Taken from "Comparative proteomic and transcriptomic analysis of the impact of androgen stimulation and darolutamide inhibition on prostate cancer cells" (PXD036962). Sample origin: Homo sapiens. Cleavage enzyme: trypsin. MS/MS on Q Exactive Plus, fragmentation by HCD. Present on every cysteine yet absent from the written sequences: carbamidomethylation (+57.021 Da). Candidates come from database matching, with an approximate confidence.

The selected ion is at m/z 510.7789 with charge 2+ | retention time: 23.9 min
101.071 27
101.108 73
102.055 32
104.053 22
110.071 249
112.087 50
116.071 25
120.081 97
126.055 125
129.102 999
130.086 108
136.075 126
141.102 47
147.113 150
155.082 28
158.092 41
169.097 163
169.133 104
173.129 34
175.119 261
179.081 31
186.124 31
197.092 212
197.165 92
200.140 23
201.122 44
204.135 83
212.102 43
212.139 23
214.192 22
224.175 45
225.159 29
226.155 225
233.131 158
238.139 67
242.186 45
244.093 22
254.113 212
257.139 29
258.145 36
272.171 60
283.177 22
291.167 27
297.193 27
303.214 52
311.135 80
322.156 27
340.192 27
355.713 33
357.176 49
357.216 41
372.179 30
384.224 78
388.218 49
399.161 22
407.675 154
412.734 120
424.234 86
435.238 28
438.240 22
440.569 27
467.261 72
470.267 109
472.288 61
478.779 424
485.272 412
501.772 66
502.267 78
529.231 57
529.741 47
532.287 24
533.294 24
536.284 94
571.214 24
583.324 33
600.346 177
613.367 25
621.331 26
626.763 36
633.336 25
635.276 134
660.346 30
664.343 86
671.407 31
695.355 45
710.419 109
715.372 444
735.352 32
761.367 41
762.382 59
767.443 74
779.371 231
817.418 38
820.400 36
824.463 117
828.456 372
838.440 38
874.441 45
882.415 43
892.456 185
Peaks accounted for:
101.07	imm(Q)
101.11	a1
104.05	imm(M)
112.09	imm(R-NH3)
158.09	y1-NH3
175.12	y1
214.19	a2
224.18	b2-H2O
225.16	b2-NH3
242.19	b2
322.16	y2
357.18	LDQ internal
357.22	b3
435.24	y3
467.26	b4-H2O
472.29	y4-CH4SO
478.78	prec-CH4SO++
485.27	b4
501.77	prec-H2O++
502.27	prec-NH3++
536.28	y4
600.35	y5-CH4SO
664.34	y5
715.37	y6-CH4SO
761.37	y6-H2O
779.37	y6
828.46	y7-CH4SO
874.44	y7-H2O
892.46	y7
ID: KLDQTIM(+15.99)R, probability 0.99
Formula: C42H77N13O14S; Mass error: -0.1 ppm; Bonds covered: 7 of 7; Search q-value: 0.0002; Observed mass: 1019.543 Da